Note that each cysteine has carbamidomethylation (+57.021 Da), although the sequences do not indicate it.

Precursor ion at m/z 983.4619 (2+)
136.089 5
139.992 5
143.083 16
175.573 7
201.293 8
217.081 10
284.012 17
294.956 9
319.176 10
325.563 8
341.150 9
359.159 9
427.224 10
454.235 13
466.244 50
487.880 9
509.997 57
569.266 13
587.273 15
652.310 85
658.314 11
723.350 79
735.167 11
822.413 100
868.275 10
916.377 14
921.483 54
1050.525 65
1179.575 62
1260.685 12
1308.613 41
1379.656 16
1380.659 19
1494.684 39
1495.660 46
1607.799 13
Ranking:
* AATDLDAEEEVVAGEFGSR (0.99)
Modified residues: none
Calculated monoisotopic mass: 1964.8963 Da
Error: +6.6 ppm
Bond coverage: 13 of 18
Protein: General transcription and DNA repair factor IIH helicase/translocase subunit XPB (ERCC3, P19447)
Protein positions: 718-736
Residues whose order the peaks leave open: T3-D4, G14-E15, G17-R19
Fragment ions: {"319.176": "y3", "466.244": "y4", "652.310": "y6", "723.350": "y7", "822.413": "y8", "921.483": "y9", "1050.525": "y10", "1179.575": "y11", "1308.613": "y12", "1379.656": "y13", "1494.684": "y14", "143.083": "b2", "359.159": "b4", "587.273": "b6", "658.314": "b7", "341.150": "b4-H2O", "454.235": "b5-H2O", "569.266": "b6-H2O", "1380.659": "y13 isotope"}

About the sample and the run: This sample is of Homo sapiens origin. Peptide fragmentation: HCD.